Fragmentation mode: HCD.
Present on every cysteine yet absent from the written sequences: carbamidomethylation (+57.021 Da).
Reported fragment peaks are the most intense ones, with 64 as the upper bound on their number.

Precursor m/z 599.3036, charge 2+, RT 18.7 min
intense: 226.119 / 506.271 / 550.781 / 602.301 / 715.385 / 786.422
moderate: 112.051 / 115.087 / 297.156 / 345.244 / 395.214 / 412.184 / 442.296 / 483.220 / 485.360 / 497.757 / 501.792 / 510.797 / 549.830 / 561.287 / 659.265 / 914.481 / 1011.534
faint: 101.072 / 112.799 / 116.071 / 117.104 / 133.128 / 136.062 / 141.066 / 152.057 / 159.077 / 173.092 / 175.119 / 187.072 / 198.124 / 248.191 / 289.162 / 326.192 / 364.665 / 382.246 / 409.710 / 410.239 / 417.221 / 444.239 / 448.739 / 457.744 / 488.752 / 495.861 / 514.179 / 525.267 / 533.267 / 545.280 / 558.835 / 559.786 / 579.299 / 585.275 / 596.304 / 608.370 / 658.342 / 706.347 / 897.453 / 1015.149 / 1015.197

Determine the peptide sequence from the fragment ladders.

With m/z 599.3036 and charge 2+, the precursor has a neutral mass of 1196.593 Da.

Beginning at water plus a proton (19.018), read the y ions from the C-terminus:
y1 175.119: +156.101 = R
y2 289.162: +114.043 = N
y3 417.221: +128.059 = Q
y4 545.280: +128.059 = Q
y5 602.301: +57.021 = G
y6 715.385: +113.084 = L/I
y7 786.422: +71.037 = A
y8 914.481: +128.059 = Q
y9 1011.534: +97.053 = P
Last y ion to MH+: 186.07 = possibly W, or A + D, or E + G

b ions in order from the N-terminus, measured from a proton (1.007):
b? 187.072: +186.065 = possibly W, or A + D, or E + G
b? 412.184: +225.112 = possibly P + Q
b? 483.220: +71.036 = A
b? 596.304: +113.084 = L/I

Partial sequence: <186.065>PQALGQQNR. L = Leu or Ile.

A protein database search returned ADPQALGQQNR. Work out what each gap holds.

Gap 186.065 -> AD (186.064)
The whole peptide comes to 1196.590 Da, against 1196.593 measured.

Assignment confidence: 99%
Fragment assignments:
101.07 Q immonium
159.08 a2
175.12 y1
187.07 b2
198.12 int(PQ-CO)
226.12 int(PQ)
289.16 y2
297.16 int(PQA)
410.24 int(PQAL)
412.18 b4
417.22 y3
457.74 y8^2
483.22 b5
497.76 y9-NH3^2
506.27 y9^2
545.28 y4
585.28 y5-NH3
596.30 b6
602.30 y5
715.39 y6
786.42 y7
897.45 y8-NH3
914.48 y8
1011.53 y9